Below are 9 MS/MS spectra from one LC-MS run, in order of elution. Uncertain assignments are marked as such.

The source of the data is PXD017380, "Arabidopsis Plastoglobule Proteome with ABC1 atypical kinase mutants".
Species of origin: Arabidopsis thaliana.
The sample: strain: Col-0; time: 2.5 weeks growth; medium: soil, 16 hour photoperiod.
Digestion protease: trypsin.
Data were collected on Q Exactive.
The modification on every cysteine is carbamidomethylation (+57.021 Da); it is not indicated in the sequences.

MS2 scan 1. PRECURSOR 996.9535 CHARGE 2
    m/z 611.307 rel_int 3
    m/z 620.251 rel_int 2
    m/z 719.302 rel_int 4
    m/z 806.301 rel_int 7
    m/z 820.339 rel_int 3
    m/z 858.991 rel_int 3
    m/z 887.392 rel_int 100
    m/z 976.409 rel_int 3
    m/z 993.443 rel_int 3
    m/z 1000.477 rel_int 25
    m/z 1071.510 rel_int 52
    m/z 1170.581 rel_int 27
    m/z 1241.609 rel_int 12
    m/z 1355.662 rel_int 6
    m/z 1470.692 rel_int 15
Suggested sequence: GGSTGYDNAVALPAGGRGDEE [90%]
Formula: C81H125N25O34; Bonds covered: 8 of 20; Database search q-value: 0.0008; Precursor neutral mass: 1991.892 Da; Cleavage: one end was not made by the enzyme; Order not fixed by the main ion series: G1-Y6, P13-A14, G15-E21
Matched peaks:
y7+ 719.302
y9+ 887.392
y10+ 1000.477
y11+ 1071.510
y12+ 1170.581
y13+ 1241.609
y14+ 1355.662
y15+ 1470.692
b11+ 993.443
b9-NH3+ 806.301
b11-NH3+ 976.409

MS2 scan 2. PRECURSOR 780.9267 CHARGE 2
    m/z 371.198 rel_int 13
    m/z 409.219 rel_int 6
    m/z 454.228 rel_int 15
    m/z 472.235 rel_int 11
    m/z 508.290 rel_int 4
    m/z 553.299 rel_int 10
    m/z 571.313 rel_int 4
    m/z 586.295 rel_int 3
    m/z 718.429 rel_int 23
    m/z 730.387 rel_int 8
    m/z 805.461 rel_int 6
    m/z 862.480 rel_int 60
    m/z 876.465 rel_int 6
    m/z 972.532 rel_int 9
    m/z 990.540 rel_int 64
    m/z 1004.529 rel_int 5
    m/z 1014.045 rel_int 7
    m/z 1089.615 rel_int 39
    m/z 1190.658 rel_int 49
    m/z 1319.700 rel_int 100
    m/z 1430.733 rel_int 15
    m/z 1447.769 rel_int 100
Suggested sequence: no reliable match
Precursor neutral mass: 1559.839 Da

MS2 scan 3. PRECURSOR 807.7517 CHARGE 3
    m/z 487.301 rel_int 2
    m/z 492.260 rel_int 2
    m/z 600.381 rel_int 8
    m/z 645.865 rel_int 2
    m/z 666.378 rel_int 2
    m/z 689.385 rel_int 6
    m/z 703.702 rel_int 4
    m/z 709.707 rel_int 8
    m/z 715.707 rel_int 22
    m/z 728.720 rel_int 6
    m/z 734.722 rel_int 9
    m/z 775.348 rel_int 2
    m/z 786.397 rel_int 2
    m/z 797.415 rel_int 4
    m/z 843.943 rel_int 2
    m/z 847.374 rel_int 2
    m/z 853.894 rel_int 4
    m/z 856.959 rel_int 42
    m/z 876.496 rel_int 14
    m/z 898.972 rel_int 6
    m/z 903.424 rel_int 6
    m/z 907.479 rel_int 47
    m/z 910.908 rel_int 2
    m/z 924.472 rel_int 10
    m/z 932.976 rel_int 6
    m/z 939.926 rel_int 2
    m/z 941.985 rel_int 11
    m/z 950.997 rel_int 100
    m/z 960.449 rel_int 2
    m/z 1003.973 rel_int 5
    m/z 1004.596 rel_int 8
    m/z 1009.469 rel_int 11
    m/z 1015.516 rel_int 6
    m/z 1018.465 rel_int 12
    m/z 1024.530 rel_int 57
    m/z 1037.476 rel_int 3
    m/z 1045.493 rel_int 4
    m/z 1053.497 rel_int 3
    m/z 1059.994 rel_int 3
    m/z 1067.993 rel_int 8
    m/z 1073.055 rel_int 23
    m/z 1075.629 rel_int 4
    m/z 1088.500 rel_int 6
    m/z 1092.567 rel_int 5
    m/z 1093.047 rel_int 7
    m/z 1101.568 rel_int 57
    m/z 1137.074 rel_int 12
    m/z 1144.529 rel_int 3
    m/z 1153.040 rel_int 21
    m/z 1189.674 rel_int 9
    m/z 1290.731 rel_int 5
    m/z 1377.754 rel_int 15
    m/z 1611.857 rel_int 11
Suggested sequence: FAGPFSTTSFSTNAKFEIRSPK isolated at M+1 [99%]
Formula: C111H166N28O33; Bonds covered: 15 of 21; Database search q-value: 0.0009; Precursor neutral mass: 2420.233 Da (M+1 peak); Order not fixed by the main ion series: F1-A2, S9-F10, F16-E17, R19-K22
Matched peaks:
y4+ 487.301
y5+ 600.381
y7+ 876.496
y8+ 1004.596
y9+ 1075.629
y10+ 1189.674
y11+ 1290.731
y11++ 645.865
y12+ 1377.754
y12++ 689.385
y14+ 1611.857
y15++ 856.959
y16++ 907.479
y17++ 950.997
y18++ 1024.530
y19++ 1073.055
y19+++ 715.707
y20++ 1101.568
y16-NH3++ 898.972
y17-H2O++ 941.985
y18-H2O++ 1015.516
y20-H2O++ 1092.567
y20-NH3++ 1093.047

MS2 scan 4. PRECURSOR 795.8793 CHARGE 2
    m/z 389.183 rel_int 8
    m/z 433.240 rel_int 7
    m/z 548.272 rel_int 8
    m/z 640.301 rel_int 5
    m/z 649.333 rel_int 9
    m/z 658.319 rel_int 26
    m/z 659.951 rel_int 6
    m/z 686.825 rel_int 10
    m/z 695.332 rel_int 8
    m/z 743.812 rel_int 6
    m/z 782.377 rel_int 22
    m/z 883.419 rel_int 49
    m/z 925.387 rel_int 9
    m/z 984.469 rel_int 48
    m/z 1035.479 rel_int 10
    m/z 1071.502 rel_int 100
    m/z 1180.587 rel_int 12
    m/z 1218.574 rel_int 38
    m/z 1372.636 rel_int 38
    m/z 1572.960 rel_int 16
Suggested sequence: FAGPFSTTSFS[Formyl]TNAK [75%]; or FAGPFSTTSFST[Formyl]NAK [10%]
The fragments leave the site open.
Precursor neutral mass: 1589.744 Da
Matched peaks, assuming the first:
y4+ 433.240
y5+ 548.272
y6+ 695.332
y7+ 782.377
y8+ 883.419
y9+ 984.469
y10+ 1071.502
y11+ 1218.574
y12++ 658.319
y13+ 1372.636
y13++ 686.825
int GPFS 389.183

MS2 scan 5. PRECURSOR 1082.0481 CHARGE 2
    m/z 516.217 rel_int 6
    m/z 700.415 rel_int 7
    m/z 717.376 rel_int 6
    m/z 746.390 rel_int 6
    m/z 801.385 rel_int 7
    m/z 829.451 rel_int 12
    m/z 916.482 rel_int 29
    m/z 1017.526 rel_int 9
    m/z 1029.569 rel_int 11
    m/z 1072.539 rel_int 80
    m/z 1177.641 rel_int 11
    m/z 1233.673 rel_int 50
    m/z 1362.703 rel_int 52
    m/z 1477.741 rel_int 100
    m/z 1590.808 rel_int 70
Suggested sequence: EKEGQLDEGFLSEVNAQLR isolated at M+1 [90%]
Formula: C92H148N26O34; Bonds covered: 8 of 18; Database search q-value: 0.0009; Precursor neutral mass: 2162.082 Da (M+1 peak); Order not fixed by the main ion series: E1-Q5, G9-F10, V14-R19
Matched peaks:
y6+ 700.415
y7+ 829.451
y8+ 916.482
y9+ 1029.569
y11+ 1233.673
y12+ 1362.703
y13+ 1477.741
y14+ 1590.808
parent-H2O++ 1072.539

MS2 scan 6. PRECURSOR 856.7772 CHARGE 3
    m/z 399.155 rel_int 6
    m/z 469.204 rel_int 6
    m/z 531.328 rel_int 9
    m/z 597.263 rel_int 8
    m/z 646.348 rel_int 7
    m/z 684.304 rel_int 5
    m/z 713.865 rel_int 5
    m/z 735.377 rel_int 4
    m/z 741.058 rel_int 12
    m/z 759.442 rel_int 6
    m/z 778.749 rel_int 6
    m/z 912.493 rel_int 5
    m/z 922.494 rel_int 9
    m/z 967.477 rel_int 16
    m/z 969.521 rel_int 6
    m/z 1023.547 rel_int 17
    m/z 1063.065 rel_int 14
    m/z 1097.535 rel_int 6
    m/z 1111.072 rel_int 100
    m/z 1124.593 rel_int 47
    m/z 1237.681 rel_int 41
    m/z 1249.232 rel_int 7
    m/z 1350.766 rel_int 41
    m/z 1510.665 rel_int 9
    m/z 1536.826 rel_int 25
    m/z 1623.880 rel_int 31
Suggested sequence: FSLPADN[Deamidated]AQSWLLTTYLDKDIR [75%]; or FSLPADNAQ[Deamidated]SWLLTTYLDKDIR [25%]
The fragments leave the site open.
Precursor neutral mass: 2567.310 Da
Matched peaks, assuming the first:
y4+ 531.328
y5+ 646.348
y6+ 759.442
y7+ 922.494
y8+ 1023.547
y9+ 1124.593
y10+ 1237.681
y11+ 1350.766
y12+ 1536.826
y13+ 1623.880
y16++ 969.521
y19++ 1111.072
int PADN[Deamidated] 399.155

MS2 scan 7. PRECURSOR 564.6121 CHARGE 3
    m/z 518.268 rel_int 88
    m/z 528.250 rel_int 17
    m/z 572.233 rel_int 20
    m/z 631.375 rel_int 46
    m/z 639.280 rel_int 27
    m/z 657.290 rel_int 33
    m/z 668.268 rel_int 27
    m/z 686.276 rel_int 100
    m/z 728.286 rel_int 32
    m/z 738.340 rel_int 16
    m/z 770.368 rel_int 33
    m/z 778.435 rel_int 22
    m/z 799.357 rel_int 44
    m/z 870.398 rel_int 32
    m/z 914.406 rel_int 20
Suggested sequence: SVFVDNIDFLKELE with an aluminium ion in place of three protons (+23.958 Da) (unlocalised) [40%]
Precursor neutral mass: 1690.814 Da
Matched peaks:
y5+ 631.375
y6+ 778.435
b5+ 572.233
b6+ 686.276
b7+ 799.357
b8+ 914.406
b6-H2O+ 668.268

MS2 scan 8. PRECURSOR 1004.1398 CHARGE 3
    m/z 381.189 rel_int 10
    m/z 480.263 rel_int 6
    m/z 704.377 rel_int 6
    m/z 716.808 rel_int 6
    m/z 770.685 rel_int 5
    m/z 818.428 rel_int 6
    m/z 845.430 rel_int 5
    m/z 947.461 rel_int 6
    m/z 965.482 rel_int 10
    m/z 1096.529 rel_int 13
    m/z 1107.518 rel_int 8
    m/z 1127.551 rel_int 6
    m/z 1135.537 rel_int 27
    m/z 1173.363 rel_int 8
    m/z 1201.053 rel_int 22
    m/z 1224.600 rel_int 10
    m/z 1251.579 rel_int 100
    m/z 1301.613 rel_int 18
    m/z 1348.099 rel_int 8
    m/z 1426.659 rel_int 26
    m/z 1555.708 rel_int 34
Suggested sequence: GFGFVTMGSIEEAKEAMQMFNSSQIGGR isolated at M+1 [90%]
Formula: C129H201N35O42S3; Bonds covered: 10 of 27; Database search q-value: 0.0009; Precursor neutral mass: 3009.398 Da (M+1 peak); Order not fixed by the main ion series: G1-V5, G8-K14, A16-M17, S22-R28
Matched peaks:
y7+ 704.377
y8+ 818.428
y9+ 965.482
y10+ 1096.529
y11+ 1224.600
y13+ 1426.659
y14+ 1555.708
y21++ 1135.537
y22++ 1201.053
y23++ 1251.579
y9-H2O+ 947.461

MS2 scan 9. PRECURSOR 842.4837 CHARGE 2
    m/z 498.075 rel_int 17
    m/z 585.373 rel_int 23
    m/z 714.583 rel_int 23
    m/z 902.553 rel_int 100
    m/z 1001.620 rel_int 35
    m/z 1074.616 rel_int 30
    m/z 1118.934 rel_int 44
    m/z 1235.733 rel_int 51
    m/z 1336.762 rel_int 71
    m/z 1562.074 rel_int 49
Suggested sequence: LAYTSFVGLFPLLSR [90%]
Formula: C82H126N18O20; Bonds covered: 5 of 14; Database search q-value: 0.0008; Precursor neutral mass: 1682.953 Da; Cleavage: one end was not made by the enzyme; Order not fixed by the main ion series: L1-Y3, S5-F6, G8-F10, P11-R15
Matched peaks:
y5+ 585.373
y8+ 902.553
y9+ 1001.620
y11+ 1235.733
y12+ 1336.762